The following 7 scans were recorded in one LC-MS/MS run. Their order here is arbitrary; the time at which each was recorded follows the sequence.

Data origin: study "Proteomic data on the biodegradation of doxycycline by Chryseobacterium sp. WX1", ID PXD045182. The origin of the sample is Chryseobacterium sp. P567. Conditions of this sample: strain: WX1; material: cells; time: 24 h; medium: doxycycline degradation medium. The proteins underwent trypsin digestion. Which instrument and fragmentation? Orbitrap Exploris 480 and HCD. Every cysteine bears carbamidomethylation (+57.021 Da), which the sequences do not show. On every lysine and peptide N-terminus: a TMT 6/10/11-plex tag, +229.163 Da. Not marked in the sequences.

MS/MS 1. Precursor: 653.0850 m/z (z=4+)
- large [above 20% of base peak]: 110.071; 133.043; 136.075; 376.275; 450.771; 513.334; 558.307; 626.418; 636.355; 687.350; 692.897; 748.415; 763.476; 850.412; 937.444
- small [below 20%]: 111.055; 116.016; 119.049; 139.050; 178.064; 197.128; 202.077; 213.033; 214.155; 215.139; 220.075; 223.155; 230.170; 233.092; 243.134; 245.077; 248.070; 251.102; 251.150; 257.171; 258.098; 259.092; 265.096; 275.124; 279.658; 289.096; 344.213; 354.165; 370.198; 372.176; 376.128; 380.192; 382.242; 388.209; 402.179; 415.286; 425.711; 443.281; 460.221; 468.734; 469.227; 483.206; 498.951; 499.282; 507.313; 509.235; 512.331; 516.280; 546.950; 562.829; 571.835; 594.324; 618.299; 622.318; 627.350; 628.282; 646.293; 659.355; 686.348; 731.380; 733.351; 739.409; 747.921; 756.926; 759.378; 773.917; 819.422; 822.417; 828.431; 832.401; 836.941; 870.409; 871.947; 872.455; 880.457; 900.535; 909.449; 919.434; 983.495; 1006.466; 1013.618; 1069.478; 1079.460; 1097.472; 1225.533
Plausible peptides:
  NVDEYSCQLEEIHHIHK | 99%
Fragment assignments: Imm-H 110.071; Imm-C(cam) 133.043; Imm-Y 136.075; int LE-CO 215.139; int SC-CO 220.075; int IH-CO 223.155; cleaved tag 230.170; int YS-H2O 233.092; int LE 243.134; int DE 245.077; int SC 248.070; int YS 251.102; int IH 251.150; y2^2 257.171; int EE 259.092; int HH 275.124; int CQ 289.096; b1 344.213; int LEE-H2O 354.165; int LEE 372.176; int SCQ 376.128; y1 376.275; int EIH 380.192; y4^2 382.242; int IHH 388.209; int CQL 402.179; a2 415.286; b2 443.281; y5^2 450.771; y6^2 507.313; int EEIH 509.235; y2 513.334; b3 558.307; y7-H2O^2 562.829; y7^2 571.835; y3 626.418; y8-H2O^2 627.350; y8^2 636.355; a4 659.355; b4 687.350; y9^2 692.897; y10-H2O^2 747.921; y10-NH3^2 748.415; y10^2 756.926; y4 763.476; a5 822.417; y11-NH3^2 828.431; b5-H2O 832.401; y11^2 836.941; b5 850.412; y12-NH3^2 871.947; y12-NH3^2+i 872.455; y12^2 880.457; y5 900.535; a6 909.449; b6-H2O 919.434; b6 937.444; y6 1013.618; a7 1069.478; b7-H2O 1079.460; b7 1097.472; b8 1225.533
Eluted at 28.1 min

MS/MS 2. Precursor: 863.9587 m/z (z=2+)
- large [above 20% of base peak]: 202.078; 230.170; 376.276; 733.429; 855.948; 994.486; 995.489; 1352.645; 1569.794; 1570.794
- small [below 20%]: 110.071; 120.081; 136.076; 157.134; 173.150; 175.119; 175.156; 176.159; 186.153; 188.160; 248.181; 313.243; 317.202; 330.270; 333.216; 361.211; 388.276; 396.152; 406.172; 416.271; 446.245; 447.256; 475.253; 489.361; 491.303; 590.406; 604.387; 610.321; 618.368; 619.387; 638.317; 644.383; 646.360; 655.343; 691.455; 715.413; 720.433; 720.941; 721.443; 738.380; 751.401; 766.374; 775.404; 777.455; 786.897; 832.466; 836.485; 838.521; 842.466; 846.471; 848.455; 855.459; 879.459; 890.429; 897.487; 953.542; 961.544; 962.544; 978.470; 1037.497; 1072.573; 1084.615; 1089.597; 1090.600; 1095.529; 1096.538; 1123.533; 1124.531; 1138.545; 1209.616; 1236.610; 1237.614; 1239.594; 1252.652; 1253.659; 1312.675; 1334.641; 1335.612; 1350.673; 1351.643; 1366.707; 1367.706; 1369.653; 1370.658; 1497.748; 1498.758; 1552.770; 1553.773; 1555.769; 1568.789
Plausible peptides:
  MNYQLDEIDK | 99%
Fragment assignments: Imm-Y 136.076; cleaved tag 230.170; a1 333.216; b1 361.211; y1 376.276; int NYQ 406.172; a2 447.256; b2 475.253; y2 491.303; y3 604.387; a3 610.321; b3 638.317; y4-H2O 715.413; y4 733.429; a4 738.380; b4 766.374; y5 848.455; b5 879.459; y6 961.544; y6+i 962.544; b6 994.486; b6+i 995.489; y7-NH3 1072.573; y7 1089.597; y7+i 1090.600; a7 1095.529; b7 1123.533; b8 1236.610; y8 1252.652; b9 1351.643; y9 1366.707
Eluted at 32.0 min

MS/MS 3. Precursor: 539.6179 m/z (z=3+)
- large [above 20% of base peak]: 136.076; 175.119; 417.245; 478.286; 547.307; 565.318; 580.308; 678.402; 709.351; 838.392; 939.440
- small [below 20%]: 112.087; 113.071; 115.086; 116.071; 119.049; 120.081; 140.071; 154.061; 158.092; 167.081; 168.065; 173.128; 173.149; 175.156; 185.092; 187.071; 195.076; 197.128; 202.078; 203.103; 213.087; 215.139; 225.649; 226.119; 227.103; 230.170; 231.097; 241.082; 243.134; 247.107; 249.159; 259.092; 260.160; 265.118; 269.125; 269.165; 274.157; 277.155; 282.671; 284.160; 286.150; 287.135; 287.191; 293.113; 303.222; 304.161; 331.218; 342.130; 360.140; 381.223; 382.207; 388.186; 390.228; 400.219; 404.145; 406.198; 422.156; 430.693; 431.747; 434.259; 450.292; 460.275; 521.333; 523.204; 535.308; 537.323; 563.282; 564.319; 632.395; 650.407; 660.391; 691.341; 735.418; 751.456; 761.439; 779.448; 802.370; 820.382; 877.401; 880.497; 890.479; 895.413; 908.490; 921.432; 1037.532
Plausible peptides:
  TFSITEEYLER | 99%
Fragment assignments: Imm-R-NH3 112.087; Imm-F 120.081; Imm-Y 136.076; y1-NH3 158.092; y1 175.119; int IT-H2O 197.128; int TE-CO 203.103; int TE-H2O 213.087; int IT 215.139; cleaved tag 230.170; int TE 231.097; int EE-H2O 241.082; int LE 243.134; int YL-CO 249.159; int EE 259.092; int EY-CO 265.118; int YL 277.155; y2-H2O 286.150; y2-NH3 287.135; int EY 293.113; a1 303.222; y2 304.161; b1 331.218; int TEE-H2O 342.130; int TEE 360.140; int EYL-H2O 388.186; y3-NH3 400.219; int EEY-H2O 404.145; int EYL 406.198; y3 417.245; int EEY 422.156; a2 450.292; b2-H2O 460.275; b2 478.286; int TEEY 523.204; a3 537.323; b3-H2O 547.307; y4-NH3 563.282; b3 565.318; y4 580.308; a4 650.407; b4-H2O 660.391; b4 678.402; y5-H2O 691.341; y5 709.351; a5 751.456; b5-H2O 761.439; b5 779.448; y6-H2O 820.382; y6 838.392; a6 880.497; b6-H2O 890.479; b6 908.490; y7-H2O 921.432; y7 939.440; b7 1037.532
Eluted at 34.7 min

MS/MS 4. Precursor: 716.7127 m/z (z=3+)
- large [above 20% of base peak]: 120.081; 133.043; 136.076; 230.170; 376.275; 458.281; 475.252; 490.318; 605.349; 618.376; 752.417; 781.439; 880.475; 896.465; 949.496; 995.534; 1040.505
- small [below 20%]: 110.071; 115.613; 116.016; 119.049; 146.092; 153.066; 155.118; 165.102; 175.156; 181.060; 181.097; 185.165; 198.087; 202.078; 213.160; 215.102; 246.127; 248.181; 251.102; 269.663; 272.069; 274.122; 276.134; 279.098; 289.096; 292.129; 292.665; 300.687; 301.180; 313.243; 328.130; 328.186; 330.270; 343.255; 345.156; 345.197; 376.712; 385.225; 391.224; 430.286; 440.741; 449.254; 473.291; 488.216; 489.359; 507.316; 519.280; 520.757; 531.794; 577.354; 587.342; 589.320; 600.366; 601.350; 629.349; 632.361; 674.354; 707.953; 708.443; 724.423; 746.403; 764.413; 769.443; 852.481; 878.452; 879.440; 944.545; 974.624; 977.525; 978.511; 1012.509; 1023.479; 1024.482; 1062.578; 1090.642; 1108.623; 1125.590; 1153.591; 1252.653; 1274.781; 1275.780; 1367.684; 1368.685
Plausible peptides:
  DIFFQCIVDYQNK | 99%
Fragment assignments: Imm-F 120.081; Imm-C(cam) 133.043; Imm-Y 136.076; int IV-CO 185.165; int IV 213.160; int VD 215.102; cleaved tag 230.170; int CI-CO 246.127; int DY-CO 251.102; int CI 274.122; int FQ 276.134; int DY 279.098; int QC 289.096; int YQ 292.129; y3-NH3^2 301.180; int IVD 328.186; b1 345.197; y1 376.275; y4^2 391.224; a2 430.286; b2 458.281; y2-NH3 473.291; int CIVD 488.216; y2 490.318; a3 577.354; b3-H2O 587.342; y3-H2O 600.366; y3-NH3 601.350; b3 605.349; y3 618.376; a4 724.423; b4 752.417; y4-NH3 764.413; y4 781.439; a5 852.481; y5-H2O 878.452; y5-NH3 879.440; b5 880.475; y5 896.465; y6-H2O 977.525; y6-NH3 978.511; y6 995.534; a6 1012.509; b6-NH3 1023.479; b6-NH3+i 1024.482; b6 1040.505; y7 1108.623; a7 1125.590; b7 1153.591; b8 1252.653; b9 1367.684; b9+i 1368.685
Eluted at 42.1 min

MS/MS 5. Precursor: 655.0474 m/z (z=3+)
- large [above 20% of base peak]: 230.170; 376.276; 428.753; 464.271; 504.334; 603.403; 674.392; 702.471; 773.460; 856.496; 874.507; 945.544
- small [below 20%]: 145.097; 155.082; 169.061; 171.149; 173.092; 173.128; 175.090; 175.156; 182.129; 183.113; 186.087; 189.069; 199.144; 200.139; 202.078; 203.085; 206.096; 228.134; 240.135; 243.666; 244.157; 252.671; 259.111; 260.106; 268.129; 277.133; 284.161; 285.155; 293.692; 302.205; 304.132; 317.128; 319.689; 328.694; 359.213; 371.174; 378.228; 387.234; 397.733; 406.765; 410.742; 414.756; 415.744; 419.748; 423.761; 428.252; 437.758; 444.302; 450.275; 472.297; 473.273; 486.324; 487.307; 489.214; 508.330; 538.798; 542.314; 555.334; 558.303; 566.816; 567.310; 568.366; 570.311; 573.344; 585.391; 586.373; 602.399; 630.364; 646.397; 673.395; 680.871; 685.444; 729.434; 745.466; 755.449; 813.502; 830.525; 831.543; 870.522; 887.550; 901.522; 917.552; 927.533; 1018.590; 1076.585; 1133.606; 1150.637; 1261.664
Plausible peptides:
  ELTTVTAMGQVVQK | 99%
Fragment assignments: int TA-CO 145.097; int TA-H2O 155.082; int VV-CO 171.149; int TA 173.092; int AM-CO 175.090; int GQ 186.087; int MG 189.069; int VV 199.144; int QV-CO 200.139; int AM 203.085; int QV 228.134; cleaved tag 230.170; y2-NH3^2 244.157; y2^2 252.671; int AMG 260.106; int GQV 285.155; y3-NH3^2 293.692; y3^2 302.205; int TAM 304.132; int MGQ 317.128; b1 359.213; y1 376.276; a2 444.302; y11^3 464.271; b2 472.297; y2-H2O 486.324; y2-NH3 487.307; y2 504.334; b3-H2O 555.334; b3 573.344; y3-H2O 585.391; y3-NH3 586.373; y3 603.403; a4 646.397; b4 674.392; y4-NH3 685.444; y4 702.471; a5 745.466; b5-H2O 755.449; b5 773.460; y5-NH3 813.502; y5 830.525; b6-H2O 856.496; y6-NH3 870.522; b6 874.507; y6 887.550; a7 917.552; b7-H2O 927.533; b7 945.544; y7 1018.590; b8 1076.585; b9 1133.606; b10 1261.664
Eluted at 34.4 min

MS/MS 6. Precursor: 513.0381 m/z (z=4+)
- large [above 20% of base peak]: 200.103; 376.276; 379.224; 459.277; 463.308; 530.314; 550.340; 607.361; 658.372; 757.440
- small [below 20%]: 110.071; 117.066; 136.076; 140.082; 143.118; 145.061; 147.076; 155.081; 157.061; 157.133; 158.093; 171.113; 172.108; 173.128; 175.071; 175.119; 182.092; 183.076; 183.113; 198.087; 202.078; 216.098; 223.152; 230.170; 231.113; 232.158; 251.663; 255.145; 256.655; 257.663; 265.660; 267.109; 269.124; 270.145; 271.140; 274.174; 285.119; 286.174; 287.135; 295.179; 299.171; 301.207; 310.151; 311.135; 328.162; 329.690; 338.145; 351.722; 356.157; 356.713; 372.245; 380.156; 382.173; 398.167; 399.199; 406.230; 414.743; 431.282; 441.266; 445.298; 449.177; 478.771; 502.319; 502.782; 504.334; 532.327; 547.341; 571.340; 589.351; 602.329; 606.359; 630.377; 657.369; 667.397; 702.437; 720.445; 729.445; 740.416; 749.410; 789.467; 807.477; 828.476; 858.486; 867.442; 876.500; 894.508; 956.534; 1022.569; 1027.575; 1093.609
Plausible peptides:
  AASAQVAQAQSSLGSSK | 99%
Fragment assignments: int GS-CO 117.066; int VA-CO 143.118; int GS 145.061; int SS-CO 147.076; int SS-H2O 157.061; int VA 171.113; int AQ-CO 172.108; int SS 175.071; int QS-H2O 198.087; int AQ 200.103; int QS 216.098; y2-H2O^2 223.152; cleaved tag 230.170; y2^2 232.158; int SAQ-H2O 269.124; int AQA 271.140; int SAQ 287.135; y4-H2O^2 295.179; int AQV 299.171; b1 301.207; int QAQ 328.162; y5-H2O^2 351.722; b2 372.245; y1 376.276; int AQAQ 399.199; a3 431.282; b3-H2O 441.266; y2-H2O 445.298; b3 459.277; y2 463.308; a4 502.319; y8-H2O^2 502.782; b4 530.314; y3-H2O 532.327; y3 550.340; y4-H2O 589.351; y10-H2O^2 602.329; y4 607.361; a5 630.377; b5 658.372; y5-H2O 702.437; y5 720.445; a6 729.445; b6-NH3 740.416; b6 757.440; y6-H2O 789.467; y6 807.477; b7 828.476; y7-H2O 876.500; y7 894.508; b8 956.534; y8 1022.569; b9 1027.575; y9 1093.609
Eluted at 23.6 min

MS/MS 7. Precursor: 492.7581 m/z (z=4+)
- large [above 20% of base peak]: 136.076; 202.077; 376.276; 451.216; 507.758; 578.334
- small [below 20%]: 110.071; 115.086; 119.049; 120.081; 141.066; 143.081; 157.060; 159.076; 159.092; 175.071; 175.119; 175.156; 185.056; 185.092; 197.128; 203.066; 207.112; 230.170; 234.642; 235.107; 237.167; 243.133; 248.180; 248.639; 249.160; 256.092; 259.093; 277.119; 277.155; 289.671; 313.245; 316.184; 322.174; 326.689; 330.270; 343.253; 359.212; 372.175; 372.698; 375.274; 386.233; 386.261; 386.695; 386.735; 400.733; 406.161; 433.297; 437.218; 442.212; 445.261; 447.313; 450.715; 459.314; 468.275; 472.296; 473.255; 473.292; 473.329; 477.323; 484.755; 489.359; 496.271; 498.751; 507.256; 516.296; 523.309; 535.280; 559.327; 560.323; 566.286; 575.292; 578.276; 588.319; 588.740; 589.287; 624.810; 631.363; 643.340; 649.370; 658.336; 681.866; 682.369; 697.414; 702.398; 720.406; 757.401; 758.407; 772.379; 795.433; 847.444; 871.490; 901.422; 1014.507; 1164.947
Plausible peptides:
  EHFEELYAAASDK | 99%
Fragment assignments: Imm-H 110.071; int AA-CO 115.086; Imm-F 120.081; Imm-Y 136.076; int AS-H2O 141.066; int AA 143.081; int AS 159.076; int SD-CO 175.071; int SD-H2O 185.056; int SD 203.066; int YA-CO 207.112; cleaved tag 230.170; int YA 235.107; int EL 243.133; b2^2 248.639; int LY-CO 249.160; int EE 259.093; int FE 277.119; int LY 277.155; y3^2 289.671; y4-H2O^2 316.184; b3^2 322.174; b1 359.212; int EEL 372.175; y1 376.276; b4^2 386.695; int FEE 406.161; b5-H2O^2 442.212; b5^2 451.216; a2 468.275; y2-H2O 473.292; b2 496.271; b6-H2O^2 498.751; b6^2 507.758; y3-H2O 560.323; y3 578.334; b7^2 589.287; b8^2 624.810; y4-H2O 631.363; b3 643.340; y4 649.370; y5-H2O 702.398; y5 720.406; b4 772.379; b5 901.422; b6 1014.507
Eluted at 31.1 min